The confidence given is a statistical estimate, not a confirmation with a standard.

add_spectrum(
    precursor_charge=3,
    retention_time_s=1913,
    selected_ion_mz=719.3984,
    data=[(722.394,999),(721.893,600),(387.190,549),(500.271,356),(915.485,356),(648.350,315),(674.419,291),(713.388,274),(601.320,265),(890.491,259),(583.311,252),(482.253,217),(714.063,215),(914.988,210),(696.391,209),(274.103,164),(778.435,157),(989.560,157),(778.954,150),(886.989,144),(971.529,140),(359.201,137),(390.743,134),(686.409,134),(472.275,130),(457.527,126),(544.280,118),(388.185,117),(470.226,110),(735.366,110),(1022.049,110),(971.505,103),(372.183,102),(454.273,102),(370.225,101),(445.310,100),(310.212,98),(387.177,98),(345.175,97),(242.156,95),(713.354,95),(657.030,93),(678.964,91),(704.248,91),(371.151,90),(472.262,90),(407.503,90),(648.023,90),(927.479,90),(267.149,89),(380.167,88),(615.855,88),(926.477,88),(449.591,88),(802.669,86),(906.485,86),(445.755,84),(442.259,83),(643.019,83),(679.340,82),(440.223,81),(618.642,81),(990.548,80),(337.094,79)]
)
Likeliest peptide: LTIGDTIPDLQVDTTQGKIK
Estimated confidence: 99%
Mods: none
Elemental formula: C94H162N24O33
Calculated mass: 2155.1736 Da
Intensity explained: 60%
Bonds covered: 11 of 19
Annotation: y_4 445.310, y_6 +TQ 674.419, y_8 +DT 890.491, y_8++ 445.755, y_9 +V 989.560, y_11++ +LQ 615.855, y_13++ +PD 721.893, y_14++ +I 778.435, y_17++ +GDT 914.988, y_18++ +I 971.529, y_18+++ 648.023, y_19++ +T 1022.049, b_5 500.271, b_6 +T 601.320, b_9 +IPD 926.477, b_3-H2O 310.212, b_5-H2O 482.253, b_6-H2O 583.311, b_7-H2O 696.391, a_5 472.275, prec-H2O+++ 713.388, internal-GDT 274.103, internal-TIGD 387.190, y_13++ 13C 722.394, y_17++ 13C 915.485, b_9 13C 927.479

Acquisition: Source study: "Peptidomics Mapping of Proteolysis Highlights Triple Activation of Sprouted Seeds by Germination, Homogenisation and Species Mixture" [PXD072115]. Measured on timsTOF Pro.